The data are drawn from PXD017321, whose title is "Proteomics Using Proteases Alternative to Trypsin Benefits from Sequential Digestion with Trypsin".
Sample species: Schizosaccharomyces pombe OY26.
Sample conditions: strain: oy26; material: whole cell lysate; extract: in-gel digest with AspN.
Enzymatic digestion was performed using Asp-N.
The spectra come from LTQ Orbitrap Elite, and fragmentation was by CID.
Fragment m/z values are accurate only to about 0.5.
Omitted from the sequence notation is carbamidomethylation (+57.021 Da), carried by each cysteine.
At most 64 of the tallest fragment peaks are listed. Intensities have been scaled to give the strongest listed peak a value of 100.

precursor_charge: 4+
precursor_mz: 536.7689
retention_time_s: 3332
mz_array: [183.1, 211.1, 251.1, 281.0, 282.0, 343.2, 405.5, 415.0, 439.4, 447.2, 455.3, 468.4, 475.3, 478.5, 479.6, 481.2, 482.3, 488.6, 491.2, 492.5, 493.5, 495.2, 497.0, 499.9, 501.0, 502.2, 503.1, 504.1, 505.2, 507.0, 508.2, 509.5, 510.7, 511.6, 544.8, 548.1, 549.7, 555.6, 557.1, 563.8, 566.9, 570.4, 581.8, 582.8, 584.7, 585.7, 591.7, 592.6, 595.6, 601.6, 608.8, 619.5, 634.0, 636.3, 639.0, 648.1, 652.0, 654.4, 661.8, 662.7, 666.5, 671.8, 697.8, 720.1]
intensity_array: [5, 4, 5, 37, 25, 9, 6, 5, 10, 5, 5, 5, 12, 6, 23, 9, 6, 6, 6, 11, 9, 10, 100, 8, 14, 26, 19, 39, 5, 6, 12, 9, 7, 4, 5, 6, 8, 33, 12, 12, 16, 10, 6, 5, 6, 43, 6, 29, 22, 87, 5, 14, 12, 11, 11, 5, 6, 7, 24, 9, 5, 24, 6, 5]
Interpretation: DDLHPKANIEKMSQGHPLN
ID confidence: 0.80
Could also be: VLRLLSEEIFDYSAEQMT (0.10)
Neutral mass: 2143.046 Da
Fragment matches, assuming the first:
y(3) 343.2
b(4) 481.2
y(15)+++ or b(15)+++ 555.6
b(16)+++ 601.6
y(17)+++ 639.0
y(13)++ 720.1